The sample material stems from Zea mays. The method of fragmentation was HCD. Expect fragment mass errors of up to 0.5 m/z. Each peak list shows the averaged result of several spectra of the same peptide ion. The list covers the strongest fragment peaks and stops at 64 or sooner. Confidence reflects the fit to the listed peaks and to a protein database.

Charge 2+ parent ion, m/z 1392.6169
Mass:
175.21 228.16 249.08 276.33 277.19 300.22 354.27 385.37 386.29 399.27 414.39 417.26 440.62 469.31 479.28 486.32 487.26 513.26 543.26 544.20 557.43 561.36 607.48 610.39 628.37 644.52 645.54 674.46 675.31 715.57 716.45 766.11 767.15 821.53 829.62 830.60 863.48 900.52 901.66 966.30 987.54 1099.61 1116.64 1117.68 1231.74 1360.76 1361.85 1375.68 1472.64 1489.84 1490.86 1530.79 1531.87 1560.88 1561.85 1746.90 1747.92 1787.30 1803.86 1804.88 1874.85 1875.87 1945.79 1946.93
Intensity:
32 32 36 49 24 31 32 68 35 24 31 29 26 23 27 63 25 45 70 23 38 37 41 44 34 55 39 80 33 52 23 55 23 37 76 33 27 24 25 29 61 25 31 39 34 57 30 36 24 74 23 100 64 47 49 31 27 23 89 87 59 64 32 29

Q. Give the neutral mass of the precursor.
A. The value is 2783.219 Da, the product of (m/z − 1.00728) and 2.

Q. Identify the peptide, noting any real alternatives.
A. EM[Oxidation]TGSGIFAAGGEAEEDESANASATPIR [0.99]

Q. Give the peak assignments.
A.
  175.21 y1
  249.08 a2
  385.37 y3
  417.26 b4-H2O
  469.31 y4-NH3
  486.32 y4
  487.26 y4 isotope
  557.43 y5
  561.36 b6-H2O
  644.52 y6
  674.46 b7-H2O
  675.31 b7-H2O isotope
  715.57 y7
  716.45 y7 isotope
  821.53 b8-H2O
  829.62 y8
  830.60 y8 isotope
  900.52 y9
  987.54 y10
  1099.61 y11-NH3
  1116.64 y11
  1231.74 y12
  1360.76 y13
  1361.85 y13 isotope
  1472.64 y14-NH3
  1489.84 y14
  1490.86 y14 isotope
  1560.88 y15
  1561.85 y15 isotope
  1746.90 y17
  1747.92 y17 isotope
  1803.86 y18
  1804.88 y18 isotope
  1874.85 y19
  1875.87 y19 isotope
  1945.79 y20
  1946.93 y20 isotope

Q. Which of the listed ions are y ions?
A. y1, y3, y4, y5, y6, y7, y8, y9, y10, y11, y12, y13, y14, y15, y17, y18, y19 and y20.

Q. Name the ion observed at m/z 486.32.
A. For m/z 486.32, the assignment is y4: the last 4 residues (TPIR), charge 1+.